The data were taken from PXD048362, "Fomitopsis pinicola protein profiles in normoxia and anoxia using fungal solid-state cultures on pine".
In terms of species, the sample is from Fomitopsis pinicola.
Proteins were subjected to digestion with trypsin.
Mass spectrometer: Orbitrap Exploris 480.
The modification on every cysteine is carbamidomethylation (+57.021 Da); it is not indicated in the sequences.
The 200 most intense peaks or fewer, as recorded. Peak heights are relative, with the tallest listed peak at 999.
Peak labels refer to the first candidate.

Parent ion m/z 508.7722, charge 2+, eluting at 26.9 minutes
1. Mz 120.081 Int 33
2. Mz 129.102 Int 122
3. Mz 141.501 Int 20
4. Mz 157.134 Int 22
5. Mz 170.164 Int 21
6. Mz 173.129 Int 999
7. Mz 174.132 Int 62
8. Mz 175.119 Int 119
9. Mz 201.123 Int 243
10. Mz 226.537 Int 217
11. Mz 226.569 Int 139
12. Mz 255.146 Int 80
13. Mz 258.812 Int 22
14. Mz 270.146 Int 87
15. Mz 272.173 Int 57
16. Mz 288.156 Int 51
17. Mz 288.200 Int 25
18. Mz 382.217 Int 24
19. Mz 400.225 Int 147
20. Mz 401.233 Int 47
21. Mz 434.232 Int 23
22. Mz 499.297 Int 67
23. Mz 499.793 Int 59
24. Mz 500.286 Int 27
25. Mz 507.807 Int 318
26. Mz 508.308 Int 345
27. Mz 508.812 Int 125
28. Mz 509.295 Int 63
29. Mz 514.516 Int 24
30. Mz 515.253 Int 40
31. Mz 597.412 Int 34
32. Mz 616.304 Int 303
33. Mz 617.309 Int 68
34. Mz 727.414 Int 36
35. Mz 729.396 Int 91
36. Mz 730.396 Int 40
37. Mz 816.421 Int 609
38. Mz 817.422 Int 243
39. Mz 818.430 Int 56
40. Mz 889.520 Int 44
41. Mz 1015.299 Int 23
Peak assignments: 175.119 -> y1 +R, 272.173 -> y2 +P, 400.225 -> y3 +Q, 515.253 -> y4 +D, 616.304 -> y5 +T, 729.396 -> y6 +I, 816.421 -> y7 +S, 201.123 -> b2 +SL, 288.156 -> b3 +S, 255.146 -> y2-NH3, 382.217 -> y3-H2O, 270.146 -> b3-H2O, 173.129 -> a2, 174.132 -> a2 13C, 401.233 -> y3 13C, 617.309 -> y5 13C, 730.396 -> y6 13C, 817.422 -> y7 13C, 818.430 -> y7 13C2
Candidates, best first:
  SLSITDQPR (confidence 0.99)
Elemental formula: C42H73N13O16
Precursor mass error: +0.0 ppm
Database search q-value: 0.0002
Order not fixed by the main ion series: S1-L2